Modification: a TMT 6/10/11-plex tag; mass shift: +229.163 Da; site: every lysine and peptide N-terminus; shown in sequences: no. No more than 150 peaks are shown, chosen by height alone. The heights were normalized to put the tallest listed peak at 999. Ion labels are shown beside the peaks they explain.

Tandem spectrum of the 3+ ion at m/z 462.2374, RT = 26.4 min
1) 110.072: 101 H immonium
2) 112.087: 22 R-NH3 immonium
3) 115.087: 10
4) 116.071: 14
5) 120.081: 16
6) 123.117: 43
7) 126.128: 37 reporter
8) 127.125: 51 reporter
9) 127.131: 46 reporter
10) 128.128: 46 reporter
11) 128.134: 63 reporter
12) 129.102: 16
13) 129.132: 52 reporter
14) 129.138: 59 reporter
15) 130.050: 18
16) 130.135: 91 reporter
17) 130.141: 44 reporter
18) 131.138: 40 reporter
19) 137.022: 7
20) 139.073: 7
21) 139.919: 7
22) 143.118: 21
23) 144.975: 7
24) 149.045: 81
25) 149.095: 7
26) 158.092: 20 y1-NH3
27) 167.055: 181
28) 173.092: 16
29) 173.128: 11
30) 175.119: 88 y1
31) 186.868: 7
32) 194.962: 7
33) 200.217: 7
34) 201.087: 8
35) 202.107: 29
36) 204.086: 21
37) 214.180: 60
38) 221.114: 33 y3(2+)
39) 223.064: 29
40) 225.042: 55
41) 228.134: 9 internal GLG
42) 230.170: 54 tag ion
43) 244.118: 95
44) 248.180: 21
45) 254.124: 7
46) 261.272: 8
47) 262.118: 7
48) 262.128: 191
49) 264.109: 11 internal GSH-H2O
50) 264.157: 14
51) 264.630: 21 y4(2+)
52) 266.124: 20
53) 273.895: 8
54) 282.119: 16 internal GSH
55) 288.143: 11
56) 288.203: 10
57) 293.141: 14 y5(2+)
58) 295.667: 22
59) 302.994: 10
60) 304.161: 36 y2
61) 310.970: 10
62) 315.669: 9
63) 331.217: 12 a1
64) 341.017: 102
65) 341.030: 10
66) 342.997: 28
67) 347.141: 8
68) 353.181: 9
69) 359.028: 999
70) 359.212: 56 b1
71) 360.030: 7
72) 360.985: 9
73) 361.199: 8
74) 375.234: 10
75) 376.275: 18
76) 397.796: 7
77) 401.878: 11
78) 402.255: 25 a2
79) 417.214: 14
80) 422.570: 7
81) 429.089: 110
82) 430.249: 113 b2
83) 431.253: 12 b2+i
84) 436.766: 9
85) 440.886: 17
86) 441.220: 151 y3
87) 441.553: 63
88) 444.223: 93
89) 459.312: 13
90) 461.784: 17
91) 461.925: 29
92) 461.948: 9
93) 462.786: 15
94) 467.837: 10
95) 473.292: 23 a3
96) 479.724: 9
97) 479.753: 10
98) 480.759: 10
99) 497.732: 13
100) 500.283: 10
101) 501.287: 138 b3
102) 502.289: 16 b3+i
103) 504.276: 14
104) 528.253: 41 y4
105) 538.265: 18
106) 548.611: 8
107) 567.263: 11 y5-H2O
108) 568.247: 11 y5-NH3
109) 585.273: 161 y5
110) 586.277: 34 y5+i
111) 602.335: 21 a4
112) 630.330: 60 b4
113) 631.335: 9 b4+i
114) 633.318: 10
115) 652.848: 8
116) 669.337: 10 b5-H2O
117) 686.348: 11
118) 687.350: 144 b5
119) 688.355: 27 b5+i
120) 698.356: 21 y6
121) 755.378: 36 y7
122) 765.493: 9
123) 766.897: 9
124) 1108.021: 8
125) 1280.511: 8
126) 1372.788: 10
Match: EAAEGLGSHER (99%)
Bonds covered: 10 of 10 | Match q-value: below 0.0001 | Protein match: Calpain-2 catalytic subunit (CAPN2, F6PGW8) | Position in protein: 13-23 | Measured neutral mass: 1383.690 Da | Residues the ladder does not order: none

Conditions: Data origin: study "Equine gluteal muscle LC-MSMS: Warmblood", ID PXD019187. The biological material was derived from Equus caballus. The sample: strain: Warmblood; material: gluteus medius muscle; mixed groups: myofibrillar myopathy and control horses in one TMT10 set; extract: RIPA buffer protein extract, tryptic peptides. The proteins were cleaved with trypsin. The data come from Q Exactive HF.